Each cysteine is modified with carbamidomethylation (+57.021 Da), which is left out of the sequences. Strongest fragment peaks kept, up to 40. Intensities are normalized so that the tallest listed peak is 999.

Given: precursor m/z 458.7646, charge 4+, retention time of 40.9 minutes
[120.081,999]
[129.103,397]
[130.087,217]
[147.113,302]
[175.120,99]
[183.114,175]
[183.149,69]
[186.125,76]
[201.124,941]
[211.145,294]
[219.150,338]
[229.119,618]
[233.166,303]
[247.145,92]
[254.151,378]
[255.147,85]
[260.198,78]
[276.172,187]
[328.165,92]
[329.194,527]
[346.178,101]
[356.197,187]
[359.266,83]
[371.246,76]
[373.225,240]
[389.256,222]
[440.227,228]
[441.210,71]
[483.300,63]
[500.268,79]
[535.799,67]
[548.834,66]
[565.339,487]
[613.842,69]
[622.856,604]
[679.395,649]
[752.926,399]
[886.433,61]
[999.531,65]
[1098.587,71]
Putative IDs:
  VEVFLDGGVRKGTDVLK (0.99)
Calculated mass: 1831.0203 Da; Cleavages seen: 8 of 16; Protein match: 2-Hydroxyacid oxidase 1 (HAO1, Q9UJM8)
Assigned peaks: 147.113 y1, 260.198 y2, 359.266 y3, 565.339 y11++, 622.856 y12++, 679.395 y13++, 752.926 y14++, 229.119 b2, 129.103 y1-H2O, 130.087 y1-NH3, 613.842 y12-H2O++, 201.124 a2, 186.125 int KG, 219.150 int VF-CO, 247.145 int VF, 120.081 immonium F

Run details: The sample analysed here came from Homo sapiens. Protein digestion was performed with trypsin. Peptide fragmentation: HCD.